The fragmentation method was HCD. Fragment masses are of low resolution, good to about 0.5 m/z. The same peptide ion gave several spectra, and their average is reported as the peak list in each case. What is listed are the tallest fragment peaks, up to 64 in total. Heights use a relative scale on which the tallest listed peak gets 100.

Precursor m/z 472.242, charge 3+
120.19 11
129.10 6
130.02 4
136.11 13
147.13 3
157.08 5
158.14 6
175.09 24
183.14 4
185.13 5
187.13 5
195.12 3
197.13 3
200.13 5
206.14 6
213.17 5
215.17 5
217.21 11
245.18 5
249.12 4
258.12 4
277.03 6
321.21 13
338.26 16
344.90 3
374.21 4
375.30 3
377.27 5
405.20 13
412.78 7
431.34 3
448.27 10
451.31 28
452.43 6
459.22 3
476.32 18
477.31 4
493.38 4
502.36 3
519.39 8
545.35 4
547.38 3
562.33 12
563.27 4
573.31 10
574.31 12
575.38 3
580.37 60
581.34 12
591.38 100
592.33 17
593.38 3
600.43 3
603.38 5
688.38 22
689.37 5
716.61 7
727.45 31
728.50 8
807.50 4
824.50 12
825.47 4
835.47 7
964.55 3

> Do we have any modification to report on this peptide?
No, nothing to report.

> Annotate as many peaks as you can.
175.09 is y_1 +R; 338.26 is y_2 +Y; 451.31 is y_3 +I; 580.37 is y_4 +E; 727.45 is y_5 +F; 824.50 is y_6 +P; 412.78 is y_6^2; 258.12 is b_2 +RT; 405.20 is b_3 +F; 476.32 is b_4 +A; 591.38 is b_5 +D; 688.38 is b_6 +P; 344.90 is b_6^2; 835.47 is b_7 +F; 964.55 is b_8 +E; 158.14 is y_1-NH3; 321.21 is y_2-NH3; 562.33 is y_4-H2O; 573.31 is b_5-H2O; 574.31 is b_5-NH3; 377.27 is a_3; 448.27 is a_4; 120.19 is imm. F; 136.11 is imm. Y; 452.43 is y_3+i; 477.31 is b_4+i; 563.27 is y_4-H2O+i; 575.38 is b_5-NH3+i; 581.34 is y_4+i; 592.33 is b_5+i; 689.37 is b_6+i; 728.50 is y_5+i; 825.47 is y_6+i

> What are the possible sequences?
RTFADPFEIYR
Estimated confidence: 99%

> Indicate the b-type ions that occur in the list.
b2, b3, b4, b5, b6, b7 and b8.

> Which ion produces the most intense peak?
The m/z 591.38 peak is b_5, meaning the first 5 residues (RTFAD), charge 1+.